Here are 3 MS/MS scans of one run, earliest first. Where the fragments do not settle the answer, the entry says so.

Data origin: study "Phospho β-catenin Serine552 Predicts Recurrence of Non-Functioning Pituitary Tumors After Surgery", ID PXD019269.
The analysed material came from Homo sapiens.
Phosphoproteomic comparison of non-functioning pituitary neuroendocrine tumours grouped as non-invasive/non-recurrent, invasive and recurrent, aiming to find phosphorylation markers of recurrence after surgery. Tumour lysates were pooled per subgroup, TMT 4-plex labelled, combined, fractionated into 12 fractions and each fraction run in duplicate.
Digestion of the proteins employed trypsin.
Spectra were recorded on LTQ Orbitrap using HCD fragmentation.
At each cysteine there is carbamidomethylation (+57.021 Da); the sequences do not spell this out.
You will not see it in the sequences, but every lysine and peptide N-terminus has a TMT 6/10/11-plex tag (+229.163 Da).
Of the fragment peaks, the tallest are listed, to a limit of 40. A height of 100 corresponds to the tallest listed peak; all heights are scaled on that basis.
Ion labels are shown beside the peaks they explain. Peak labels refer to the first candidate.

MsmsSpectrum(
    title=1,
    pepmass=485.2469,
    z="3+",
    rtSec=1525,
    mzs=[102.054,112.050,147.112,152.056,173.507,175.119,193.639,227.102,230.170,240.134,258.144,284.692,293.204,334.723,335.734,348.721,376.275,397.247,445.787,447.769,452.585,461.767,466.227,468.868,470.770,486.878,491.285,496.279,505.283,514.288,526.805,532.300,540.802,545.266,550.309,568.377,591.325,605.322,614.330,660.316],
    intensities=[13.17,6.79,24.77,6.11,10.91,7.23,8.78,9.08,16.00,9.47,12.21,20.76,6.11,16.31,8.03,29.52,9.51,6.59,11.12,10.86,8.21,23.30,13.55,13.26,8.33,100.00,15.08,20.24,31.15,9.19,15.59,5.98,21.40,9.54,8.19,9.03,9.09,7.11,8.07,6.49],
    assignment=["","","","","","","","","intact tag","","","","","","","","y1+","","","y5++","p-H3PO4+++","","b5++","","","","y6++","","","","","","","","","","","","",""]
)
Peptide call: Y[Phospho]SSQRM[Oxidation]K
Posterior probability: 0.60
Other contenders: YS[Phospho]SQRM[Oxidation]K - 0.15; YSS[Phospho]QRM[Oxidation]K - 0.10
The doubt is over which residue is modified.

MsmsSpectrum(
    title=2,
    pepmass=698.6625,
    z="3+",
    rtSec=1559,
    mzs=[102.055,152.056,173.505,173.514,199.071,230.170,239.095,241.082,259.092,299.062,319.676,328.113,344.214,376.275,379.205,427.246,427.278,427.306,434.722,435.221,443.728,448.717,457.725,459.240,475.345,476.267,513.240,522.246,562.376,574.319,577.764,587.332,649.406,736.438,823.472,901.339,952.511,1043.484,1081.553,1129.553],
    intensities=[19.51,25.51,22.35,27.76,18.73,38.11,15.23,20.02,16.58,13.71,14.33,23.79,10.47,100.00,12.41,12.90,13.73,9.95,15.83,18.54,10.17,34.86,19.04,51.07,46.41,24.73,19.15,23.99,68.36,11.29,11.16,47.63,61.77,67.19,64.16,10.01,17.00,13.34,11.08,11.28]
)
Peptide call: unassigned

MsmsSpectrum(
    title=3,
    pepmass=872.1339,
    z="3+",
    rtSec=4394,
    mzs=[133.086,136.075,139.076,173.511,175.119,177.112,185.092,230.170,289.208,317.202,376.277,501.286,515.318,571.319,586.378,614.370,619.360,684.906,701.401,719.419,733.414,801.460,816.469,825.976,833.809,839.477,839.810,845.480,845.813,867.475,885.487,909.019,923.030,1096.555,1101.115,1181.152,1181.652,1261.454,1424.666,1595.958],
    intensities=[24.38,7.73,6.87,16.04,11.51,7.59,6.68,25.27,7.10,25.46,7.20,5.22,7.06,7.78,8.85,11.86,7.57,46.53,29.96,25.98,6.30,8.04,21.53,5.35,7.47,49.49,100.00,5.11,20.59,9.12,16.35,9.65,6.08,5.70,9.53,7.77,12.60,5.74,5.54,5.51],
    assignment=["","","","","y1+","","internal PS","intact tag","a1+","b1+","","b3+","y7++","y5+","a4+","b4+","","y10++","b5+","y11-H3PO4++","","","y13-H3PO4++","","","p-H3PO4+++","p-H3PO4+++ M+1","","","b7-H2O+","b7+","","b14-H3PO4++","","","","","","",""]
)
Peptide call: SPSLSPSPPS[Phospho]PLEKTPLGER
Posterior probability: 0.98
Other contenders: n/a
Mods: phosphorylation on S10
Intensity explained: 69%
Residues the ladder does not order: P2-S3, P6-S7, P8-S10, P11-E13, K14-T15, P16-E19